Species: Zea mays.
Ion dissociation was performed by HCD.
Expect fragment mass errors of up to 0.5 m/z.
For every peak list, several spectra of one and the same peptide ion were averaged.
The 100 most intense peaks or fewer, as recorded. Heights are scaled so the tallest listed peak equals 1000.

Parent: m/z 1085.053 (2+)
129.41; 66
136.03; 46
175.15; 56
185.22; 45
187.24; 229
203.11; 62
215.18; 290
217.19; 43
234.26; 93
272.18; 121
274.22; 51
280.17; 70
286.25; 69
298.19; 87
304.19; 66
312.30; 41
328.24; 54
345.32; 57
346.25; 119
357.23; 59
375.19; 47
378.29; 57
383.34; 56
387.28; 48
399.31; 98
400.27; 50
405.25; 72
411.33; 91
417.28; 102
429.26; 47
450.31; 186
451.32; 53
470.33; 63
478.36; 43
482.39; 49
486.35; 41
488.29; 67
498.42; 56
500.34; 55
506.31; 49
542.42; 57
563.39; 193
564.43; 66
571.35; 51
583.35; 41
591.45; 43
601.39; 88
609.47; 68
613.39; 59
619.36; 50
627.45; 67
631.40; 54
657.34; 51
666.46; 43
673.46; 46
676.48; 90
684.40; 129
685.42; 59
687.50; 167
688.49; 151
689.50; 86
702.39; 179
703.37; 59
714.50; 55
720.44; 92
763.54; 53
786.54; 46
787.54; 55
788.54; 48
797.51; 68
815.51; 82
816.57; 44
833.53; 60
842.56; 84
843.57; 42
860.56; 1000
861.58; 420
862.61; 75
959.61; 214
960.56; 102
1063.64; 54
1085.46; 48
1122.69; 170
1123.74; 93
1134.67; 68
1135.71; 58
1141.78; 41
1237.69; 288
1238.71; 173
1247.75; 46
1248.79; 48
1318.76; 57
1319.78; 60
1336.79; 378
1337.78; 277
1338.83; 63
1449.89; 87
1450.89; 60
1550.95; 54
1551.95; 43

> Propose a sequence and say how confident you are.
#1 TLMASDTIVDYVPSILSESK | confident, 99%

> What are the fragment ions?
187.24 a2+; 215.18 b2+; 217.19 y2-NH3+; 234.26 y2+; 328.24 b3-H2O+; 345.32 y3-H2O+; 346.25 b3+; 399.31 b4-H2O+; 417.28 b4+; 450.31 y4+; 451.32 y4+ isotope; 486.35 b5-H2O+; 563.39 y5+; 564.43 y5+ isotope; 591.45 a6+; 601.39 b6-H2O+; 619.36 b6+; 676.48 y6+; 702.39 b7-H2O+; 720.44 b7+; 763.54 y7+; 815.51 b8-H2O+; 816.57 b8-H2O+ isotope; 833.53 b8+; 842.56 y8-H2O+; 860.56 y8+; 861.58 y8+ isotope; 959.61 y9+; 960.56 y9+ isotope; 1122.69 y10+; 1123.74 y10+ isotope; 1237.69 y11+; 1238.71 y11+ isotope; 1318.76 y12-H2O+; 1319.78 y12-NH3+; 1336.79 y12+; 1337.78 y12+ isotope; 1449.89 y13+; 1450.89 y13+ isotope; 1550.95 y14+; 1551.95 y14+ isotope

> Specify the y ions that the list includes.
y2, y4, y5, y6, y7, y8, y9, y10, y11, y12, y13 and y14.

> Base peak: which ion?
Ion: y8+. m/z: 860.56. Corresponds to the last 8 residues (PSILSESK), charge 1+.

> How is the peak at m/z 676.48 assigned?
That peak, m/z 676.48, is y6+: the last 6 residues (ILSESK), charge 1+.